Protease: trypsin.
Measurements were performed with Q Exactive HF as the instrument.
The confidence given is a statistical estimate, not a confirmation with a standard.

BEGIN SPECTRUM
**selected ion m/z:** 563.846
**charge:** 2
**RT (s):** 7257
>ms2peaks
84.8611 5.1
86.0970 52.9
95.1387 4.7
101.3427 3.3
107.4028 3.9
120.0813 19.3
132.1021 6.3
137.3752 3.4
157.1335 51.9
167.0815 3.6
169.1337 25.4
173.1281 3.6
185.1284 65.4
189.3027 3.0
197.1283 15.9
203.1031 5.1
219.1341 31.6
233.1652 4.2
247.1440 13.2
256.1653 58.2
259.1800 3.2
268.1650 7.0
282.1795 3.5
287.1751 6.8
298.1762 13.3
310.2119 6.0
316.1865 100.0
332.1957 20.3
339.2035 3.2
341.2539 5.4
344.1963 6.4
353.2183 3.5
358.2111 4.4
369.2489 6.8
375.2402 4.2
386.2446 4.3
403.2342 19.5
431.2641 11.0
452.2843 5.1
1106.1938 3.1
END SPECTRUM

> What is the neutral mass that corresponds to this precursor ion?
First m/z − 1.00728, then × 2: 1125.677 Da.

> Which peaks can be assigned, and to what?
- y3, 316.1865
- b2, 185.1284
- b3, 256.1653
- Imm-L/I, 86.0970
- a2, 157.1335
- y2, 219.1341
- internal VP-CO, 169.1337
- internal AIF, 332.1957
- Imm-F, 120.0813
- internal VP, 197.1283
- y3-H2O, 298.1762
- internal FV, 247.1440
- internal AIFV, 431.2641
- b4, 369.2489
- internal FVP, 344.1963
- y1, 132.1021
- a4, 341.2539

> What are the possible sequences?
ALAIFVPVPSL (almost certain)

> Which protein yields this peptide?
Small ribosomal subunit protein eS7A (RPS7A, P26786), residues 57 to 67.

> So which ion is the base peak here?
The signal at m/z 316.1865 is annotated y3: the last 3 residues (PSL), charge 1+.